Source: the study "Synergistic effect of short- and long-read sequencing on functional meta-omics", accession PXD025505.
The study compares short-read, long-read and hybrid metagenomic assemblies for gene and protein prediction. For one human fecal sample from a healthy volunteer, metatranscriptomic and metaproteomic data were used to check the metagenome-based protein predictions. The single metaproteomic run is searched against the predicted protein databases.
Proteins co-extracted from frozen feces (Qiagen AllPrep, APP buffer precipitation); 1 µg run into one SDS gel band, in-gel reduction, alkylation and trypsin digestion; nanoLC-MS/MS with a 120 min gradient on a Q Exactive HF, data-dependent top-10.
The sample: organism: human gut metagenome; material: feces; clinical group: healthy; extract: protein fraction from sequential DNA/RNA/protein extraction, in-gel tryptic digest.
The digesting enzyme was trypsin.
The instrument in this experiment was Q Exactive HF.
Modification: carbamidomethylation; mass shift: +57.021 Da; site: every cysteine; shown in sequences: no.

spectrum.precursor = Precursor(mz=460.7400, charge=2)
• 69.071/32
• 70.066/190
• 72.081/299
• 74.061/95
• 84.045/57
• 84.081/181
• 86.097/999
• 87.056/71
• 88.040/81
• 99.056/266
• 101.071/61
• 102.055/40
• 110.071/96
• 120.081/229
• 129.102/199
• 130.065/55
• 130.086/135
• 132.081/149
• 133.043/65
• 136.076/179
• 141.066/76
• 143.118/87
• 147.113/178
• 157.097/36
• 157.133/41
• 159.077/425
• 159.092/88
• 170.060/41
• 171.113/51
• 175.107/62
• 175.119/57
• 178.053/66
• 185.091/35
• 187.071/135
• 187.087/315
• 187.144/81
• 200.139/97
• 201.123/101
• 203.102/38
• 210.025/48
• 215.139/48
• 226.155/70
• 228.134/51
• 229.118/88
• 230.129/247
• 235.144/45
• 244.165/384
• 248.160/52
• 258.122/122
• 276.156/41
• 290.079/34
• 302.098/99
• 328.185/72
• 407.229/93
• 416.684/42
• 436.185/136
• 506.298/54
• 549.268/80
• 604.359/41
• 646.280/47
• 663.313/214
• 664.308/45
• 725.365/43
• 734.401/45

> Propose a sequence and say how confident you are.
DADIVYPK
ID confidence: very high, 99%

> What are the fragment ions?
  70.066 Imm-P
  72.081 Imm-V
  84.081 Imm-K-NH3
  86.097 Imm-L/I
  88.040 a1
  129.102 y1-H2O
  130.086 y1-NH3
  136.076 Imm-Y
  147.113 y1
  159.077 a2
  187.071 b2
  201.123 DI-CO internal
  226.155 y2-H2O
  229.118 DI internal
  244.165 y2
  302.098 b3
  328.185 DIV internal
  407.229 y3
  506.298 y4
  734.401 y6

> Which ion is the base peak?
For m/z 86.097, the assignment is Imm-L/I: the immonium ion of leucine or isoleucine.

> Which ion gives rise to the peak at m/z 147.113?
m/z 147.113 represents y1, namely the last residue (K), charge 1+.

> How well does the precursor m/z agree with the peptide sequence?
Calculation gives m/z 460.7398, hence an error of +0.4 ppm.

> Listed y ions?
y1, y2, y3, y4 and y6.